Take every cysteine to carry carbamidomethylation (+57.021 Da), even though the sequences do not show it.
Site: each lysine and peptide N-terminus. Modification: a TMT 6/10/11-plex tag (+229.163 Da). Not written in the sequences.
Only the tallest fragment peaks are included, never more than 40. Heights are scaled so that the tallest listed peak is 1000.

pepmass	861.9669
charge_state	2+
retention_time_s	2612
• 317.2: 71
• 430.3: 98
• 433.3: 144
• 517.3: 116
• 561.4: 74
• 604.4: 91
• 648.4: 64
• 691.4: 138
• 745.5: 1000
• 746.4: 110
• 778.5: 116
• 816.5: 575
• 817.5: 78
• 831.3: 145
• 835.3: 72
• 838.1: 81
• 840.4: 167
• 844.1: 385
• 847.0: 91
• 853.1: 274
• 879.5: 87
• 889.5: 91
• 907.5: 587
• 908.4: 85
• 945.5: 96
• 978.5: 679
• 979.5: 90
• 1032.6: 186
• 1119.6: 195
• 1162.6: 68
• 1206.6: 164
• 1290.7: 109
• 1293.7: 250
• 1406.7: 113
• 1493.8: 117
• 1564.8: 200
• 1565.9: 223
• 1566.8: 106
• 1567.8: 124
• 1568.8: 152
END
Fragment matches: y5 745.5; b8 978.5; b7 907.5; y6 816.5; parent-H2O++ 853.1; y11 1293.7; y9 1119.6; y8 1032.6; y10 1206.6; y2 433.3; b5 691.4; b6 778.5; b3 517.3; y12 1406.7; y5 isotope 746.4; b11 1290.7; b2 430.3; y7 945.5; b7-H2O 889.5; b4 604.4; b8 isotope 979.5; a7 879.5; b7 isotope 908.4; y6 isotope 817.5; y3 561.4; b1 317.2; b10 1162.6; y4 648.4
Candidate: SLSSSSEAPSQGK
Chance of being right: 99%
Molecular formula: C66[13C]8H125N17[15N]2O27
Monoisotopic mass: 1721.9201 Da
Matched intensity: 76%
Bond coverage: 11 of 12
Measured neutral mass: 1721.919 Da

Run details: The origin of the sample is Mus musculus. Proteolytic enzyme: trypsin. The measurements used Orbitrap Fusion Lumos as the mass spectrometer and CID for fragmentation. Low-resolution MS/MS; allow 0.5 m/z on fragment masses.